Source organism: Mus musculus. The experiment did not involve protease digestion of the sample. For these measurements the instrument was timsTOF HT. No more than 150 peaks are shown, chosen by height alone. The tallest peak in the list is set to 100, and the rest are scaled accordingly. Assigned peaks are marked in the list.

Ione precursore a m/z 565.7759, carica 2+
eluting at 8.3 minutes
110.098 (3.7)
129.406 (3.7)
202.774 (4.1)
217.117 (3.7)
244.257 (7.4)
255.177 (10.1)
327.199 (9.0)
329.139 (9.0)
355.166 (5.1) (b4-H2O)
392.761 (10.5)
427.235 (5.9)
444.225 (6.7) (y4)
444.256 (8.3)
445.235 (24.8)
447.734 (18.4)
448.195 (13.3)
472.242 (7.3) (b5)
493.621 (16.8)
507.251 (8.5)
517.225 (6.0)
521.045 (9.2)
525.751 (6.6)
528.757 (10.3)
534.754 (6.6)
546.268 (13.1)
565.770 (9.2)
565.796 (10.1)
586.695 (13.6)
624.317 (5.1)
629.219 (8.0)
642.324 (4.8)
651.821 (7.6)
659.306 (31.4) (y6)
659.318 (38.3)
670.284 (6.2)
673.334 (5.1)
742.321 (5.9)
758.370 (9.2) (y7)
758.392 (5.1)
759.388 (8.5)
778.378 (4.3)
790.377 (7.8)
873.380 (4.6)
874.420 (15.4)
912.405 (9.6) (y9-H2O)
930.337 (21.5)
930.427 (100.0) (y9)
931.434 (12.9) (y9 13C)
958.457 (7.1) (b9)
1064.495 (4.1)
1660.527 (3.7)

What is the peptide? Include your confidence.
TVGDVNTDRPG 99%